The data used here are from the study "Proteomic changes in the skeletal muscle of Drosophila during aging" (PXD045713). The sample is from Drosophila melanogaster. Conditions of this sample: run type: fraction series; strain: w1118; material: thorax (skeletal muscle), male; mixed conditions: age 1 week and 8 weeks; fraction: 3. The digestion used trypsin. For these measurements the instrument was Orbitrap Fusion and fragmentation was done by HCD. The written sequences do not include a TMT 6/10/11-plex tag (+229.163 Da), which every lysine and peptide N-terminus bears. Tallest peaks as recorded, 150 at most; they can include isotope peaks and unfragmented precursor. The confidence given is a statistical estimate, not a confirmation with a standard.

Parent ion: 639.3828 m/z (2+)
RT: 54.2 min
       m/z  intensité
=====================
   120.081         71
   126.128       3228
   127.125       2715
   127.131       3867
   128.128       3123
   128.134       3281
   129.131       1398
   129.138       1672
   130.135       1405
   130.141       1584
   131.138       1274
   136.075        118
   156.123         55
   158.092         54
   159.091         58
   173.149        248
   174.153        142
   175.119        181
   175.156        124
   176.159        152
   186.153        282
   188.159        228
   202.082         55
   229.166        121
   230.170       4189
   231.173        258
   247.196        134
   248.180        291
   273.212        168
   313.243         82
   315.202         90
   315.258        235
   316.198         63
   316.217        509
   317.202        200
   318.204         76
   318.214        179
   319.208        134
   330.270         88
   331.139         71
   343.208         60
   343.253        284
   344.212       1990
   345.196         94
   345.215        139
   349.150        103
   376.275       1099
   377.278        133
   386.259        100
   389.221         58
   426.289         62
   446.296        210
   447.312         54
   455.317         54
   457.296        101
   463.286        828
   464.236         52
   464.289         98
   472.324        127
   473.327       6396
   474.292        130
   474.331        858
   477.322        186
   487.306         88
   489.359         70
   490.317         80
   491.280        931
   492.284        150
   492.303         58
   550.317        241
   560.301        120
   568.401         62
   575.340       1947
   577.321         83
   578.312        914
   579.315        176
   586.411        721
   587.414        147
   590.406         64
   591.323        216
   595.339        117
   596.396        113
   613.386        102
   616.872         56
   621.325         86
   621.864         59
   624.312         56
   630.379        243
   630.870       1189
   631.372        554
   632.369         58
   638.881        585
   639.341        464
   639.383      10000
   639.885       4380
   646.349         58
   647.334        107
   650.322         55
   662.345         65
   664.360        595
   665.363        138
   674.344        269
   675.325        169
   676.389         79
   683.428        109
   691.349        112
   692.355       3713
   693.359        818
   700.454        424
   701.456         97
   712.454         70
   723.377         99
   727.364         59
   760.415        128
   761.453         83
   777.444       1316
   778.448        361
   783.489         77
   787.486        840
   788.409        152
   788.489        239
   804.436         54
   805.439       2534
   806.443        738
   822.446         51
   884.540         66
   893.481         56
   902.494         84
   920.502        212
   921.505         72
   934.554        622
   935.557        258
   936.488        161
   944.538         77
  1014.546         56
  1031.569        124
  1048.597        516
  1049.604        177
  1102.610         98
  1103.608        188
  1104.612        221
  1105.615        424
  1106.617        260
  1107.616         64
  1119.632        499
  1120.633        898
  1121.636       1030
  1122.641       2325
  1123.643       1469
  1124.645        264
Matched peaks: 376.275 y1, 473.327 y2, 586.411 y3, 700.454 y4, 787.486 y5, 934.554 y6, 344.212 b1, 491.280 b2, 578.312 b3, 692.355 b4, 805.439 b5, 902.494 b6, 455.317 y2-H2O, 568.401 y3-H2O, 683.428 y4-NH3, 560.301 b3-H2O, 674.344 b4-H2O, 675.325 b4-NH3, 788.409 b5-NH3, 316.217 a1, 463.286 a2, 550.317 a3, 664.360 a4, 777.444 a5, 630.379 precursor-H2O++, 630.870 precursor-NH3++, 639.383 precursor++, 202.082 int(SN), 331.139 int(FSN-H2O), 349.150 int(FSN), 120.081 imm. F, 230.170 whole tag, 126.128 reporter ion, 127.125 reporter ion, 127.131 reporter ion, 128.128 reporter ion, 128.134 reporter ion, 129.131 reporter ion, 129.138 reporter ion, 130.135 reporter ion, 130.141 reporter ion, 131.138 reporter ion, 231.173 whole tag isotope, 345.215 b1 isotope, 377.278 y1 isotope, 464.289 a2 isotope, 474.331 y2 isotope, 492.284 b2 isotope, 579.315 b3 isotope, 587.414 y3 isotope, 631.372 precursor-NH3++ isotope, 639.885 precursor++ isotope, 665.363 a4 isotope, 693.359 b4 isotope, 701.456 y4 isotope, 778.448 a5 isotope, 788.489 y5 isotope, 806.443 b5 isotope, 935.557 y6 isotope
Rank 1: NFSNLPK 99%
Theoretical neutral mass: 1276.7545 Da | Precursor mass error: -2.7 ppm | Matched intensity: 79% | Bond coverage: 6 of 6 | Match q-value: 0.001 | From protein: Large ribosomal subunit protein uL24m (mRpL24, Q9VMY1) | Protein's organism: Drosophila melanogaster